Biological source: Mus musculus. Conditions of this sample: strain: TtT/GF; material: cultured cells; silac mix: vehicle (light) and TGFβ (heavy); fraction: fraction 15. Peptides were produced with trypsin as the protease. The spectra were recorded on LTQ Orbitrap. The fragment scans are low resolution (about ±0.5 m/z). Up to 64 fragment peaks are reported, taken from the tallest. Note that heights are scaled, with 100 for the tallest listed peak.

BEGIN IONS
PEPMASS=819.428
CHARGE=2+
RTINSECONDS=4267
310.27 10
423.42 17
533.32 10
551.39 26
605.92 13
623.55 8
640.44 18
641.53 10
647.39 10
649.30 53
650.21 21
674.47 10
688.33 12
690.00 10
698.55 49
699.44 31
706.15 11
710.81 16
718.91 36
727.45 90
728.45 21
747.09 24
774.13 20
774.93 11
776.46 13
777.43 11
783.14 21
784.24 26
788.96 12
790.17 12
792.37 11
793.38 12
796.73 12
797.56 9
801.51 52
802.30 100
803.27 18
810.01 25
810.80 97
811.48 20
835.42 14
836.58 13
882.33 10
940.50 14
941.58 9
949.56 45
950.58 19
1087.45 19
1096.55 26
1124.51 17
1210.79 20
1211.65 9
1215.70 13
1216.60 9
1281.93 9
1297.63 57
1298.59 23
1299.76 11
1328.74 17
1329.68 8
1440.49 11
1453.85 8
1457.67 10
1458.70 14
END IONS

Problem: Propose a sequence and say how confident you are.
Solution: ALGVSNFNHFQIER[+6.0201]
How sure: 0.99

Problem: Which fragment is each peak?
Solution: 310.27 [y2], 423.42 [y3], 533.32 [y4-H2O], 551.39 [y4], 605.92 [y9 2+], 649.30 [y10 2+], 698.55 [y5], 727.45 [y12 2+], 784.24 [y13 2+], 810.80 [precursor-H2O 2+], 835.42 [y6], 940.50 [b9], 941.58 [b9 iso1], 949.56 [y7], 950.58 [y7 iso1], 1087.45 [b10], 1096.55 [y8], 1210.79 [y9], 1211.65 [y9 iso1], 1215.70 [b11], 1216.60 [b11 iso1], 1297.63 [y10], 1298.59 [y10 iso1], 1328.74 [b12], 1329.68 [b12 iso1], 1453.85 [y12], 1457.67 [b13]

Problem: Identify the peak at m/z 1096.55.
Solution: The ion at m/z 1096.55 is y8, corresponding to the last 8 residues (FNHFQIER), charge 1+.

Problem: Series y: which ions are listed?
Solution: y2, y3, y4, y5, y6, y7, y8, y9, y10, y12 and y13.